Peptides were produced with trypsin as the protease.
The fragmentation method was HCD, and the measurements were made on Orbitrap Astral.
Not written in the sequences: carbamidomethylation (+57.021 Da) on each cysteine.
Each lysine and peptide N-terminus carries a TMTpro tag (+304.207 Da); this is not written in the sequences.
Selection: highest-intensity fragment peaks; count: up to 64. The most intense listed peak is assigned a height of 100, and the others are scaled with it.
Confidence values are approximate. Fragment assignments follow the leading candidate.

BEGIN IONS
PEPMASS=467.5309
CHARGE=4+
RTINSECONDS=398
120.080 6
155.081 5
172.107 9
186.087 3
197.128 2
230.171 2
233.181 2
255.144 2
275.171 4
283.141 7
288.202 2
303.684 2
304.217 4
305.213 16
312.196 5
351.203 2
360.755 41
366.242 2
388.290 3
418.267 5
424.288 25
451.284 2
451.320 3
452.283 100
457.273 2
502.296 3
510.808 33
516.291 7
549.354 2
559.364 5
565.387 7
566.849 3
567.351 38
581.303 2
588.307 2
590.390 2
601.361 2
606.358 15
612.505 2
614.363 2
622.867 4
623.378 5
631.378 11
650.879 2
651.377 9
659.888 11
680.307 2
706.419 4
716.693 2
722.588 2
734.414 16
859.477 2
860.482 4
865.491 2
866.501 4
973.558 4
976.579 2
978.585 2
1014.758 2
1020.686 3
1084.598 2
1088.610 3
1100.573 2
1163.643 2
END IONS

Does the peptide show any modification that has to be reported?
No modification to report.

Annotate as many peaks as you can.
* 451.32 = y1+ +K
* 304.22 = y2++ +R
* 360.76 = y3++ +L
* 418.27 = y4++ +D
* 510.81 = y6++ +NA
* 567.35 = y7++ +L
* 631.38 = y8++ +Q
* 659.89 = y9++ +G
* 452.28 = b1+ +F
* 606.36 = b3+ +PG
* 734.41 = b4+ +Q
* 590.39 = y2-NH3+
* 502.30 = y6-NH3++
* 622.87 = y8-NH3++
* 650.88 = y9-H2O++
* 651.38 = y9-NH3++
* 424.29 = a1+
* 706.42 = a4+
* 155.08 = int PG
* 186.09 = int GQ
* 283.14 = int PGQ
* 581.30 = int PGQLNA
* 120.08 = F immonium
* 305.21 = whole tag

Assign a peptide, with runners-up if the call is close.
FPGQLNADLRK
How sure: 99%

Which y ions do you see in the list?
y1, y2, y3, y4, y6, y7, y8 and y9.

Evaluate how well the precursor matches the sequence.
Calculated m/z: 467.5316; error: -1.5 ppm.

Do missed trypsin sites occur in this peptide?
Uncut after R10; total 1.